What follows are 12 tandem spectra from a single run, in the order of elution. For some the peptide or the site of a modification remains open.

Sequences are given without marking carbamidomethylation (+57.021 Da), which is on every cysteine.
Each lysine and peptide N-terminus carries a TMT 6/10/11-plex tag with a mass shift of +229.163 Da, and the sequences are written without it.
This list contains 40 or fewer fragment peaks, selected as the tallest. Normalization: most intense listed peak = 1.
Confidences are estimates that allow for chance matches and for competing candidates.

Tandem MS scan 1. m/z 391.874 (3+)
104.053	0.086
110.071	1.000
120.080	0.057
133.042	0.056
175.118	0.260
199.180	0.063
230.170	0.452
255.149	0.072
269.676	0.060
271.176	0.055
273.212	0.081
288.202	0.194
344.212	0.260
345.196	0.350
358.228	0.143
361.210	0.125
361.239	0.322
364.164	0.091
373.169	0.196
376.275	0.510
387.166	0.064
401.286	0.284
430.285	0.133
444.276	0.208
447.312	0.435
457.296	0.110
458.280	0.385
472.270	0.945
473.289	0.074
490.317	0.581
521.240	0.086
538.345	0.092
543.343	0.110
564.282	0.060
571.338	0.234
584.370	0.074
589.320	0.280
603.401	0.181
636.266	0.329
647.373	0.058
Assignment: MCDHLIR [99%]
Formula: C46[13C]4H85N14[15N]O13S2
Calculated mass: 1172.5997 Da
Share of listed intensity explained: 34%
Stretches of unproven order: none
Ion assignments: y1 = 175.118, y2 = 288.202, y3 = 401.286, y4 = 538.345, y4 2+ = 269.676, b1 = 361.210, b2 = 521.240, b3 = 636.266, b4 2+ = 387.166, y2-NH3 = 271.176, immonium M = 104.053, immonium H = 110.071, immonium C(cam) = 133.042, tag ion = 230.170

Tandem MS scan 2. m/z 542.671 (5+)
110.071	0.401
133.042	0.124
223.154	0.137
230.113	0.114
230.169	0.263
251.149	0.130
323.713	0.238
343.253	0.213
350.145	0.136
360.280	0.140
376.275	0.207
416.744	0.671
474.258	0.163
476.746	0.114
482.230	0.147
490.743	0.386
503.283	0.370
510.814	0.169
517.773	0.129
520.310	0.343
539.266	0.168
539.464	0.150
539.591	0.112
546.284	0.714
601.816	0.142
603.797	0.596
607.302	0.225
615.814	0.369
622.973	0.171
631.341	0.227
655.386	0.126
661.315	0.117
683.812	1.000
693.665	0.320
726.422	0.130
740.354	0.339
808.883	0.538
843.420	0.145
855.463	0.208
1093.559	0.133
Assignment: LCQPDHIHICDGSDGENRK [99%]
Formula: C106[13C]8H183N33[15N]2O37S2
Calculated mass: 2708.3165 Da
Share of listed intensity explained: 86%
Stretches of unproven order: G15-E16, N17-R18
Ion assignments: y1 = 376.275, y3 2+ = 323.713, y5 2+ = 416.744, y6 2+ = 474.258, y7 2+ = 517.773, y8 2+ = 546.284, y9 2+ = 603.797, y10 2+ = 683.812, y11 2+ = 740.354, y12 2+ = 808.883, y12 3+ = 539.591, y14 3+ = 622.973, y15 3+ = 661.315, y16 3+ = 693.665, b1 = 343.253, b2 = 503.283, b3 = 631.341, b5 = 843.420, b6 2+ = 490.743, b7 = 1093.559, b8 2+ = 615.814, b6-NH3 2+ = 482.230, b8-NH3 2+ = 607.302, precursor-NH3 5+ = 539.266, int. HI-CO = 223.154, int. HI = 251.149, int. PDH = 350.145, immonium H = 110.071, immonium C(cam) = 133.042, tag ion = 230.169, precursor-NH3 5+ 13C = 539.464

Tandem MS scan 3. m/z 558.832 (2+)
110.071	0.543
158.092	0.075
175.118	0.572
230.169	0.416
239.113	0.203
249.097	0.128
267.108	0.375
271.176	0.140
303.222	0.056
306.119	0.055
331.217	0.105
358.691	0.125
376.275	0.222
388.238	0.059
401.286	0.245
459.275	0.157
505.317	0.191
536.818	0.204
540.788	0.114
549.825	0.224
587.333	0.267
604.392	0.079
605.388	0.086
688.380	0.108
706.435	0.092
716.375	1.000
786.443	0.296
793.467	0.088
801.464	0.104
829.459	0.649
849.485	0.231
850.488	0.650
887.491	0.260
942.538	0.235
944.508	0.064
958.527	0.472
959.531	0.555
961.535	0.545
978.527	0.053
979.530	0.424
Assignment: TGAQELLR [99%]
Formula: C45[13C]4H86N13[15N]O15
Calculated mass: 1115.6502 Da
Share of listed intensity explained: 45%
Stretches of unproven order: none
Ion assignments: y1 = 175.118, y3 = 401.286, y7 = 786.443, b1 = 331.217, b2 = 388.238, b3 = 459.275, b4 = 587.333, b5 = 716.375, b6 = 829.459, b7 = 942.538, y1-NH3 = 158.092, y2-NH3 = 271.176, a1 = 303.222, a5 = 688.380, a6 = 801.464, precursor-H2O 2+ = 549.825, tag ion = 230.169

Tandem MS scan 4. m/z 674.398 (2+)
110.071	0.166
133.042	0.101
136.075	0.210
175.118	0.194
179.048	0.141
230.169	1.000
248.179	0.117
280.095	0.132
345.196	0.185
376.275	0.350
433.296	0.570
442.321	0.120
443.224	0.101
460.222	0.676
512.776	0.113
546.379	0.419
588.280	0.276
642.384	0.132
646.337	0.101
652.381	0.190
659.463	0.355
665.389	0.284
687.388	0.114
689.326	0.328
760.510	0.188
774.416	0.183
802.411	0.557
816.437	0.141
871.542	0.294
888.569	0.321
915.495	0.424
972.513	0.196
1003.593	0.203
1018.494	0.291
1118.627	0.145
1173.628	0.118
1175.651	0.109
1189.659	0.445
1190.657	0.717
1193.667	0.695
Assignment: DDQTLLGK [99%]
Formula: C53[13C]8H104N12[15N]2O19
Calculated mass: 1346.7811 Da
Share of listed intensity explained: 60%
Stretches of unproven order: none
Ion assignments: y1 = 376.275, y2 = 433.296, y3 = 546.379, y4 = 659.463, y5 = 760.510, y6 = 888.569, y7 = 1003.593, b1 = 345.196, b2 = 460.222, b3 = 588.280, b4 = 689.326, b5 = 802.411, b6 = 915.495, b7 = 972.513, y6-NH3 = 871.542, a5 = 774.416, precursor-H2O 2+ = 665.389, tag ion = 230.169

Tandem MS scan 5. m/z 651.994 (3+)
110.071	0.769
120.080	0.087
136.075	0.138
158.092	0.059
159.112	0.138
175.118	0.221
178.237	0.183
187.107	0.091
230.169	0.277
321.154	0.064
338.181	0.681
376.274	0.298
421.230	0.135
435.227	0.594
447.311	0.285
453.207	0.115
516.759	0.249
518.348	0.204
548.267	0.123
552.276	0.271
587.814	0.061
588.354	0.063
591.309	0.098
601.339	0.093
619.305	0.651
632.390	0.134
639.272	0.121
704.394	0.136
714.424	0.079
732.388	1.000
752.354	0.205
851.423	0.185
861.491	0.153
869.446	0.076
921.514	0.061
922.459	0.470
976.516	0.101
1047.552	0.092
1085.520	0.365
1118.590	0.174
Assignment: GCTALHYAVLADDYR [99%]
Formula: C83[13C]4H133N22[15N]O26S
Calculated mass: 1952.9617 Da
Share of listed intensity explained: 74%
Stretches of unproven order: G1-T3, A11-D12
Ion assignments: y1 = 175.118, y2 = 338.181, y3 = 453.207, y5 = 639.272, y6 = 752.354, y7 = 851.423, y8 = 922.459, y9 = 1085.520, b3 = 548.267, b4 = 619.305, b5 = 732.388, b6 = 869.446, b6 2+ = 435.227, b7 2+ = 516.759, b8 2+ = 552.276, y1-NH3 = 158.092, y2-NH3 = 321.154, a4 = 591.309, a5 = 704.394, immonium H = 110.071, immonium Y = 136.075, tag ion = 230.169

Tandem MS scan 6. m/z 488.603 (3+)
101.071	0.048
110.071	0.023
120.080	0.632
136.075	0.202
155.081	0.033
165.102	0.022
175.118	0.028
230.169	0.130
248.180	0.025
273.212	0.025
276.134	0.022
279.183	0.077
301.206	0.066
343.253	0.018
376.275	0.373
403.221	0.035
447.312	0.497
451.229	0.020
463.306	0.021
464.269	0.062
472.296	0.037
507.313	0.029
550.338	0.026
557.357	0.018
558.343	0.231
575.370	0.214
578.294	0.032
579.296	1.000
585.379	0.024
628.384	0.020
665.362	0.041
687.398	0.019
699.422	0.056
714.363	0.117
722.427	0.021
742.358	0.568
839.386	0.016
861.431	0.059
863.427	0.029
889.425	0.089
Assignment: AYDYFQAK [99%]
Formula: C64[13C]8H104N12[15N]2O18
Calculated mass: 1462.7862 Da
Share of listed intensity explained: 87%
Stretches of unproven order: none
Ion assignments: y1 = 376.275, y2 = 447.312, y3 = 575.370, b1 = 301.206, b2 = 464.269, b3 = 579.296, b4 = 742.358, b5 = 889.425, y3-H2O = 557.357, y3-NH3 = 558.343, a1 = 273.212, a4 = 714.363, a5 = 861.431, int. FQ = 276.134, immonium Q = 101.071, immonium F = 120.080, immonium Y = 136.075, tag ion = 230.169

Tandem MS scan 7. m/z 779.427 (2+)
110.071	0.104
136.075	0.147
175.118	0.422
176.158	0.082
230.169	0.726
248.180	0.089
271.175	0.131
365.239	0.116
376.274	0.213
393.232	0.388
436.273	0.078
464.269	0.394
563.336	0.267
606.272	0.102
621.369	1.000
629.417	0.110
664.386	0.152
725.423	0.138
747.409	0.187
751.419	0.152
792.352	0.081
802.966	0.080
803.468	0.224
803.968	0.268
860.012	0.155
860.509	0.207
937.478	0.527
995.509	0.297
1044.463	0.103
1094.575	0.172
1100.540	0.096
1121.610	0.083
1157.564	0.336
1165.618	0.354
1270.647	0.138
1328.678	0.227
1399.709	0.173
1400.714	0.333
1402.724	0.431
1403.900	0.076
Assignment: YAVTTGDYGIIR [99%]
Formula: C68[13C]4H113N16[15N]O21
Calculated mass: 1556.8401 Da
Share of listed intensity explained: 61%
Stretches of unproven order: T5-D7
Ion assignments: y1 = 175.118, y5 = 621.369, y9 = 995.509, y10 = 1094.575, y11 = 1165.618, b1 = 393.232, b2 = 464.269, b3 = 563.336, b4 = 664.386, b7 = 937.478, b8 = 1100.540, b9 = 1157.564, b10 = 1270.647, y2-NH3 = 271.175, a1 = 365.239, a2 = 436.273, immonium Y = 136.075, tag ion = 230.169

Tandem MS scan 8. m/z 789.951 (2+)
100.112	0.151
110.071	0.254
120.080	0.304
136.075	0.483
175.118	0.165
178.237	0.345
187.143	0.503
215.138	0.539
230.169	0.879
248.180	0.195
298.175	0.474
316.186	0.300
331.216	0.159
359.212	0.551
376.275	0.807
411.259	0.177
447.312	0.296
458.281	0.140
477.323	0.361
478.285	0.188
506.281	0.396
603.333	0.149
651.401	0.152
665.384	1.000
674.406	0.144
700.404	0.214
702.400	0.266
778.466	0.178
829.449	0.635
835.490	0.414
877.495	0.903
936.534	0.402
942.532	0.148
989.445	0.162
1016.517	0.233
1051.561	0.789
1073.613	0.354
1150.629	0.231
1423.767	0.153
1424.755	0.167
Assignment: EFPVPEQFK [99%]
Formula: C70[13C]8H117N13[15N]2O19
Calculated mass: 1577.8859 Da
Share of listed intensity explained: 37%
Stretches of unproven order: P5-E6, Q7-F8
Ion assignments: y1 = 376.275, y3 = 651.401, y5 = 877.495, y7 = 1073.613, b1 = 359.212, b2 = 506.281, b3 = 603.333, b4 = 702.400, a1 = 331.216, a2 = 478.285, a4 = 674.406, immonium F = 120.080, tag ion = 230.169

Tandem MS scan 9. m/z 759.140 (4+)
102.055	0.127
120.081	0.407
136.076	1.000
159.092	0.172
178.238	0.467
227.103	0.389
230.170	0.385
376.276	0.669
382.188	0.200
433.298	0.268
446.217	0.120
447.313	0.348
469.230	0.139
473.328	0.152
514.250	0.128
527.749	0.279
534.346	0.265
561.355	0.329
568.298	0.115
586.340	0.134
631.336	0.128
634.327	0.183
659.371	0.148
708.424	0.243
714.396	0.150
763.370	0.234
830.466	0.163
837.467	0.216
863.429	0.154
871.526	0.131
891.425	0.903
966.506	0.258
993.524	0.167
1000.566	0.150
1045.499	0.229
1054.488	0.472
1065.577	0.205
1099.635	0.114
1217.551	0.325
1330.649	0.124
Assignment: MLCEQYYLVAPELEVEEFNAK [99%]
Formula: C132[13C]8H215N27[15N]2O41S2
Calculated mass: 3032.5281 Da
Share of listed intensity explained: 66%
Stretches of unproven order: M1-C3, L8-E14
Ion assignments: y1 = 376.276, y2 = 447.313, y3 = 561.355, y4 = 708.424, y5 = 837.467, y6 = 966.506, y7 = 1065.577, b3 = 634.327, b4 = 763.370, b5 = 891.425, b6 = 1054.488, b7 = 1217.551, a5 = 863.429, int. PE = 227.103, int. PELE = 469.230, int. PELEV = 568.298, immonium E = 102.055, immonium F = 120.081, immonium Y = 136.076, tag ion = 230.170
Probably mixed in: ADAVQDSEMVELVELEIR (3+), giving b4 = 586.340, y5 = 659.371, b5 = 714.396, y7 = 871.526, y8 = 1000.566, b8 = 1045.499, y9 = 1099.635

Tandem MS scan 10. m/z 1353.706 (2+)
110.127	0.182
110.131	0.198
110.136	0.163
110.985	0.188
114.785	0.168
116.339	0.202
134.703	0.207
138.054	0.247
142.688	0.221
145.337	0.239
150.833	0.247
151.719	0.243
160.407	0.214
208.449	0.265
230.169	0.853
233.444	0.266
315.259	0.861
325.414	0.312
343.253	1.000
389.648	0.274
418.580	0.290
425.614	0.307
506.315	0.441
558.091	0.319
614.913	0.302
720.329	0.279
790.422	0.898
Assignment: IYPEEMIQTGISPIDVMNSIAR [60%]
Ion assignments: y7 = 790.422, b1 = 343.253, b2 = 506.315, a1 = 315.259, tag ion = 230.169

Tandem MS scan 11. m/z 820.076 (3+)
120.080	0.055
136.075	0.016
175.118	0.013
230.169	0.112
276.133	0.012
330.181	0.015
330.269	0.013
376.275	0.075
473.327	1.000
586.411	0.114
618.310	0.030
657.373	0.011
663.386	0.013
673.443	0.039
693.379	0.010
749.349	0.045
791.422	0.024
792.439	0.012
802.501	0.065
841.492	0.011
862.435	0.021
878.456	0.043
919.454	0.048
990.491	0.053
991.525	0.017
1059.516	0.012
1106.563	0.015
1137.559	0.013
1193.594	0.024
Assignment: MEQMLGAFQSDLSSISSEIR [99%]
Formula: C101[13C]4H173N26[15N]O36S2
Calculated mass: 2457.2083 Da
Share of listed intensity explained: 26%
Stretches of unproven order: M1-Q3, D11-L12, S14-I19
Ion assignments: y1 = 175.118, y7 = 791.422, y8 = 878.456, y10 = 1106.563, y11 = 1193.594, b3 = 618.310, b4 = 749.349, b5 = 862.435, b6 = 919.454, b7 = 990.491, b8 = 1137.559, int. GAF = 276.133, immonium F = 120.080, tag ion = 230.169

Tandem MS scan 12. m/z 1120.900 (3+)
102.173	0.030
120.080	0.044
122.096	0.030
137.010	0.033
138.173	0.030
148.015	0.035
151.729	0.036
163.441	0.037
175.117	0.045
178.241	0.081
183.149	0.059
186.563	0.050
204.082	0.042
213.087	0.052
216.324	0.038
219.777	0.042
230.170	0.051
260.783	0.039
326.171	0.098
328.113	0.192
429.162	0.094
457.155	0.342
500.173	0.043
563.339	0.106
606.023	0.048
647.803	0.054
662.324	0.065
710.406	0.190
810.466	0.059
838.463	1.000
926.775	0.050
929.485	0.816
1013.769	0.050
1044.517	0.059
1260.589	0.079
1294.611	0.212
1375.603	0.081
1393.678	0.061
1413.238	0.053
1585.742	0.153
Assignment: VSFFQPDDEVVGILPLDSEDPGLCEVVR [90%]
Formula: C147[13C]4H235N34[15N]O49S
Calculated mass: 3359.6798 Da
Share of listed intensity explained: 81%
Stretches of unproven order: V1-F3, P6-E9, V11-L14, P15-L16, S18-E19, P21-L23, C24-V27
Ion assignments: y1 = 175.117, y5 = 662.324, y8 = 929.485, y9 = 1044.517, y11 = 1260.589, y12 = 1375.603, y14 = 1585.742, b3 = 563.339, b4 = 710.406, b5 = 838.463, b9 = 1294.611, b10 = 1393.678, a5 = 810.466, int. PD = 213.087, int. PLD = 326.171, int. PDD = 328.113, int. SEDP = 429.162, int. PDDE = 457.155, immonium F = 120.080, tag ion = 230.170

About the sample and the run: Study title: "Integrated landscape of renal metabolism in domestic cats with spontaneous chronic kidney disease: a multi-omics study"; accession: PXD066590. Sample from Felis catus. Recorded for this sample: material: kidney cortex. The sample was digested using trypsin. Run on Orbitrap Fusion Lumos.